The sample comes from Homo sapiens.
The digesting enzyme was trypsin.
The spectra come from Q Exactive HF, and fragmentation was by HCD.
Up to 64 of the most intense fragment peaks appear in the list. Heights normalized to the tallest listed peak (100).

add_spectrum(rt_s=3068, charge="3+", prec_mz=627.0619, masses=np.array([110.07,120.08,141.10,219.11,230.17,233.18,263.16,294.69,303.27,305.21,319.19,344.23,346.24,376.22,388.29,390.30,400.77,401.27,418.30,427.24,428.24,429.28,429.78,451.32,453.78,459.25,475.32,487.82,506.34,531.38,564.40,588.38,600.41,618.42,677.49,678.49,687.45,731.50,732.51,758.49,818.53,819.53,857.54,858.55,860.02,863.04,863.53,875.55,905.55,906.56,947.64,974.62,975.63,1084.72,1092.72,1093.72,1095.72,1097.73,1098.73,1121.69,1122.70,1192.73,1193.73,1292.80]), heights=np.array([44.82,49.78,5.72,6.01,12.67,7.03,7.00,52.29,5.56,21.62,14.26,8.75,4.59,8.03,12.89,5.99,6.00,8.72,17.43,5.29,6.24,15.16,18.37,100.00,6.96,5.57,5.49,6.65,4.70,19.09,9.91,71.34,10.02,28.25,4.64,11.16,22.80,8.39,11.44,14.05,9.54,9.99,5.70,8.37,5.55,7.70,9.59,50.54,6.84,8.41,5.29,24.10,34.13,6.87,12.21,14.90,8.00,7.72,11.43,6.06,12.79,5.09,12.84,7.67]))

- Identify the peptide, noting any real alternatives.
  (+304.21)-LLSLSGVFAVHK(+304.21)
Est. probability: 99%

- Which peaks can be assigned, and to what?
  451.32 y1; 588.38 y2; 294.69 y2^2+; 687.45 y3; 344.23 y3^2+; 758.49 y4; 905.55 y5; 418.30 b1; 531.38 b2; 618.42 b3; 731.50 b4; 818.53 b5; 875.55 b6; 974.62 b7; 1121.69 b8; 1192.73 b9; 600.41 b3-H2O; 857.54 b6-H2O; 390.30 a1; 219.11 int. FA; 110.07 immonium H; 120.08 immonium F; 305.21 cleaved tag; 819.53 b5 isotope

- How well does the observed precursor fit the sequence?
  Calc. m/z 627.0602, error +2.7 ppm.

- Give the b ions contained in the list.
  b1, b2, b3, b4, b5, b6, b7, b8 and b9.

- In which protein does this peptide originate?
  Pseudouridylate synthase TRUB1 (TRUB1, Q8WWH5), residues 65 to 76.